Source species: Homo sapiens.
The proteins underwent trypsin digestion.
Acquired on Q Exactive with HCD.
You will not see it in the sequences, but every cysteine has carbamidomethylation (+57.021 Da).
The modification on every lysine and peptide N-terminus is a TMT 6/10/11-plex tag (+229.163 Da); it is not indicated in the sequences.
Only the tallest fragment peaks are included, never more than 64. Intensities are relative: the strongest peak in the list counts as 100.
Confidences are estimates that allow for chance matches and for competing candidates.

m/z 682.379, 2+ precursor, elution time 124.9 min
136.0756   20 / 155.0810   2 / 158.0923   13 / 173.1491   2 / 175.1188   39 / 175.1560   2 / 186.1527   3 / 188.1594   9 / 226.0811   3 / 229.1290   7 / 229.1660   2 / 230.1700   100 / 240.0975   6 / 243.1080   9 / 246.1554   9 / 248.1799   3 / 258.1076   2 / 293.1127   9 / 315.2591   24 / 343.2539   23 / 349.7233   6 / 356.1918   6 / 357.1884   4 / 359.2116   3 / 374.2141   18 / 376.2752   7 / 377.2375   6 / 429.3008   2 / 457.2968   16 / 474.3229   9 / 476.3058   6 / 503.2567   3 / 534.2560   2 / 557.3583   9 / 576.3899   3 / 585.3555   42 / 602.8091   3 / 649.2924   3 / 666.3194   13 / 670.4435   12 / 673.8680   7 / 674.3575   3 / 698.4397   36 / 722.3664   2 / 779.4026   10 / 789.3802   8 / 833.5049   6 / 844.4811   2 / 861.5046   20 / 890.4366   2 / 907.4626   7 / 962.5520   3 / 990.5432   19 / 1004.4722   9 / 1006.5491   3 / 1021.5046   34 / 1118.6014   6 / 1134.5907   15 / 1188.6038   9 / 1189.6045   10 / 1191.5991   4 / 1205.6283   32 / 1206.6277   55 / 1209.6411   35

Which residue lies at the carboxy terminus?
That is arginine (R).

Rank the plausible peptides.
INQLYEQAR
Certainty: high

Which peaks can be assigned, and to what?
y1 at 175.1188; y2 at 246.1554; y3 at 374.2141; y4 at 503.2567; y5 at 666.3194; y6 at 779.4026; y7 at 907.4626; y8 at 1021.5046; b1 at 343.2539; b2 at 457.2968; b3 at 585.3555; b4 at 698.4397; b5 at 861.5046; b6 at 990.5432; b7 at 1118.6014; y1-NH3 at 158.0923; y2-NH3 at 229.1290; y3-NH3 at 357.1884; y5-NH3 at 649.2924; y7-NH3 at 890.4366; y8-NH3 at 1004.4722; b5-NH3 at 844.4811; a1 at 315.2591; a2 at 429.3008; a3 at 557.3583; a4 at 670.4435; a5 at 833.5049; a6 at 962.5520; precursor-NH3++ at 673.8680; internal EQ-H2O at 240.0975; internal NQ at 243.1080; internal EQ at 258.1076; internal YE at 293.1127; internal NQL at 356.1918; internal QLYE at 534.2560; Y immonium at 136.0756; whole tag at 230.1700

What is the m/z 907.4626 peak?
Ion: y7. m/z: 907.4626. Corresponds to the last 7 residues (QLYEQAR), charge 1+.

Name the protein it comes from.
Fermitin family homolog 1 (FERMT1, Q9BQL6), residues 289 to 297.

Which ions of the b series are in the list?
b1, b2, b3, b4, b5, b6 and b7.